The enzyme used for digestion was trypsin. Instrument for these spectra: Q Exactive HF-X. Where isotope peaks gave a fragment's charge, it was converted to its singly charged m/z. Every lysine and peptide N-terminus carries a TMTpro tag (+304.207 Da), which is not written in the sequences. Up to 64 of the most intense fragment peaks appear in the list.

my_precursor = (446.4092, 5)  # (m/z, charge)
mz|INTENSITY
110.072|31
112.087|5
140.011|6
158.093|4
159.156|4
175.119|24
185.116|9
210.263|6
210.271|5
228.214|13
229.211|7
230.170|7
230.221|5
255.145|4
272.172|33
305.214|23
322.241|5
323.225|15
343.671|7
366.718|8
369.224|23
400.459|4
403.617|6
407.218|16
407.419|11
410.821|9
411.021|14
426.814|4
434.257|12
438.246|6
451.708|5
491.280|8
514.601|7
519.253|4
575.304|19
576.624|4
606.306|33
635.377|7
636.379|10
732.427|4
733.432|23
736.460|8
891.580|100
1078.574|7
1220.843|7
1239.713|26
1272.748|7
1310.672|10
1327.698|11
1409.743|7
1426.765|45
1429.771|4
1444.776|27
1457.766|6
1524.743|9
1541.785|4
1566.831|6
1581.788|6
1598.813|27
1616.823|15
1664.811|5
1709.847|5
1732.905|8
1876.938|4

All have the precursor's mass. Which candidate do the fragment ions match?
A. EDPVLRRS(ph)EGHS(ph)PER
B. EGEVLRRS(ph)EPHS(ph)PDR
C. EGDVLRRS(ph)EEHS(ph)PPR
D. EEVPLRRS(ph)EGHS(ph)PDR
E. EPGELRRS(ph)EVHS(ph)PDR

C
Matches (b and y ions) = 2 for A, 3 for B, 8 for C, 2 for D and 2 for E.

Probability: 99%
Assigned peaks:
175.119	y1 +R
272.172	y2 +P
369.224	y3 +P
185.116	y3²⁺
434.257	b1 +E
491.280	b2 +G
606.306	b3 +D
519.253	b10³⁺
158.093	y1-NH3
255.145	y2-NH3
438.246	y4-H3PO4
575.304	y5-H3PO4
1524.743	y12-H3PO4
1457.766	b10-H3PO4
426.814	p-H3PO4⁵⁺
110.072	imm H
112.087	imm R-NH3
305.214	intact tag